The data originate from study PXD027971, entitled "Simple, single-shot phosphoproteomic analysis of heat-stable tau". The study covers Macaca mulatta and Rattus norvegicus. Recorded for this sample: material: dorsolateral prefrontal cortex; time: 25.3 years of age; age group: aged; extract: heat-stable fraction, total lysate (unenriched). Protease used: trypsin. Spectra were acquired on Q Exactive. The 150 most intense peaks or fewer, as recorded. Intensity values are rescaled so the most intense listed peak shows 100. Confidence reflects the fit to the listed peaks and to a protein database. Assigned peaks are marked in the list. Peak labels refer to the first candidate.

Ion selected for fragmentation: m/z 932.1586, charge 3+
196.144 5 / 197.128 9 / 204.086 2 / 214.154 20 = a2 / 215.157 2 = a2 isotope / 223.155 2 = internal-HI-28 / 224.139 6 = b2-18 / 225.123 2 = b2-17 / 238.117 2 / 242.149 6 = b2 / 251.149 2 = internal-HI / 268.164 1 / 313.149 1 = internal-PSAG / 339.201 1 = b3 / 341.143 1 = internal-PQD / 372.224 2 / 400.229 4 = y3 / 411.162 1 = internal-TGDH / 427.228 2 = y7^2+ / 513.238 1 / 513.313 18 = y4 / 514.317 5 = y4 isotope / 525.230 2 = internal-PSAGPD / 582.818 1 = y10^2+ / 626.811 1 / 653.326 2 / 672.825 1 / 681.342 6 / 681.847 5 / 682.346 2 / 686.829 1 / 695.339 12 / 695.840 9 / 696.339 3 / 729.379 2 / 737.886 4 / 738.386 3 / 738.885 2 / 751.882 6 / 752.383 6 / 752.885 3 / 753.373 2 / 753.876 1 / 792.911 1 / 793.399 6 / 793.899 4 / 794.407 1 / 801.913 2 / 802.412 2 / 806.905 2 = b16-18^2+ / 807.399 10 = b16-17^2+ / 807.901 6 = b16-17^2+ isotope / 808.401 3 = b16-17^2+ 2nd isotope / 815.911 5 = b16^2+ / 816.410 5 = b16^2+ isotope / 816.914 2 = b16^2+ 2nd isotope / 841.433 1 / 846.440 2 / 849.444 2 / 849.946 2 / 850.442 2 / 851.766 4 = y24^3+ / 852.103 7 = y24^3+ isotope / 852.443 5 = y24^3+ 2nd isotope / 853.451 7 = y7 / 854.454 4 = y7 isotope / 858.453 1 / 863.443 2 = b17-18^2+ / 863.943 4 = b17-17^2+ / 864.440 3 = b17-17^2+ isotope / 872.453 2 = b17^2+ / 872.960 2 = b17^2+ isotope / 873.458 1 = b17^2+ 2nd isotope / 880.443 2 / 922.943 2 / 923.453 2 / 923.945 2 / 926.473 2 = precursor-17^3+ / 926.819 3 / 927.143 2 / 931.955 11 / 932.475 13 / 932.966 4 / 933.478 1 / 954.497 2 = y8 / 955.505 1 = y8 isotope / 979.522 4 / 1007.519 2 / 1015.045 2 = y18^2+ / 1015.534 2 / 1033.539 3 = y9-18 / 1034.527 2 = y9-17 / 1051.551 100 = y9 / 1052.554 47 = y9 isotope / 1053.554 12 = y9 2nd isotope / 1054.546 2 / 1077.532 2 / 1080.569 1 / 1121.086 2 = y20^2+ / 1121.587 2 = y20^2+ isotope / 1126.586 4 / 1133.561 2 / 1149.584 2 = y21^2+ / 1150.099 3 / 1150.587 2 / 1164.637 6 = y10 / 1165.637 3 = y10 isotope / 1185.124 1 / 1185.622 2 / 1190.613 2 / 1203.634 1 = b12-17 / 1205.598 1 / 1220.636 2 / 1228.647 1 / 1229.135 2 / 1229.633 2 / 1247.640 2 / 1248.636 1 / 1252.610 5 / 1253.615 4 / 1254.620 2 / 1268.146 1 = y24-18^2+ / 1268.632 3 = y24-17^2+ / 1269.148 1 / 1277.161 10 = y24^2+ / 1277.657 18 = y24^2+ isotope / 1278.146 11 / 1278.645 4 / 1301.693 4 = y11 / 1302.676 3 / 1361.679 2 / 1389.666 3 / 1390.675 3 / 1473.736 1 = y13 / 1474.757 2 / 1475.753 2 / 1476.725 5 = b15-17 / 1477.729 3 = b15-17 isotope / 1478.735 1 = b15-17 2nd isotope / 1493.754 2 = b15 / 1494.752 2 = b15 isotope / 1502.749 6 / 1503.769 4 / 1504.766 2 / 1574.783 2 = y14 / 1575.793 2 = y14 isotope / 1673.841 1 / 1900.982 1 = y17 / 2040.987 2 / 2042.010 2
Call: QLPSAGPDKNLVTGDHIPTPQDLPQR
Certainty: 0.99
Other candidates: nothing close
Modified residues: none; Calculated mass: 2793.4410 Da; Precursor mass error: +4.7 ppm; Share of listed intensity explained: 61%; Bonds covered: 15 of 25; Measured neutral mass: 2793.454 Da; Order taken from the database: Q1-L2, S4-A5, P7-D8, N10-V12, G14-D15, P20-D22, P24-R26